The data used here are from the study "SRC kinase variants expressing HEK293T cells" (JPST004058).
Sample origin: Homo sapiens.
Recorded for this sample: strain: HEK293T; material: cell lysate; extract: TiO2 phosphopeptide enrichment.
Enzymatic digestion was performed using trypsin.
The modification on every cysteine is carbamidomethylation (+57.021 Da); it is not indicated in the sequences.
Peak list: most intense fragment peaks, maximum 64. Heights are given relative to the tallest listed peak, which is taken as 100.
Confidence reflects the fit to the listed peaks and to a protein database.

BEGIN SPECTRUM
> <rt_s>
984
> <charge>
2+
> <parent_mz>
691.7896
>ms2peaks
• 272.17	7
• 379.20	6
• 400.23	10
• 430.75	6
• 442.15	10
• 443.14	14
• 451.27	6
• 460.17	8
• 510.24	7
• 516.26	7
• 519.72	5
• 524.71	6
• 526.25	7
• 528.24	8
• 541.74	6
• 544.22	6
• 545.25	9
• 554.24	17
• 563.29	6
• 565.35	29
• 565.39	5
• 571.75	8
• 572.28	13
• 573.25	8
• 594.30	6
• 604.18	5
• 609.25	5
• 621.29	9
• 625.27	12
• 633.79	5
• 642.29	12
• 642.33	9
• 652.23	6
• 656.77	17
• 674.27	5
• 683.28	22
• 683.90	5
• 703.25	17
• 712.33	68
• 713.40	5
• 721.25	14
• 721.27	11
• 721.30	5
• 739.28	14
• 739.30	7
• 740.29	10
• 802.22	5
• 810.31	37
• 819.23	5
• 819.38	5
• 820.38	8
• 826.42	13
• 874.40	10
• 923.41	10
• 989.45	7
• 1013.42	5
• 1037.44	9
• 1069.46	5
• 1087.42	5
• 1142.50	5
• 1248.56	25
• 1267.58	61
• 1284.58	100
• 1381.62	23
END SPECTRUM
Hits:
- ESENLAS(ph)GDQPR - 90%
PTMs: phosphorylation on S7; Formula: C51H84N17O26P; Calculated mass: 1381.5511 Da; Explained intensity: 30%; Bond coverage: 7 of 11; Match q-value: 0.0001; From protein: tRNA (guanine(26)-N(2))-dimethyltransferase (TRMT1, Q9NXH9)
Assignments: y2 = 272.17; y3 = 400.23; b4-18 = 442.15; b4-17 = 443.14; b4 = 460.17; y5 = 572.28; b5 = 573.25; precursor-17(2+) = 683.28; y7-98 = 712.33; y6-18 = 721.27; y6 = 739.28; y7 = 810.31; y8 = 923.41; b10-98 = 1013.42; y9 = 1037.44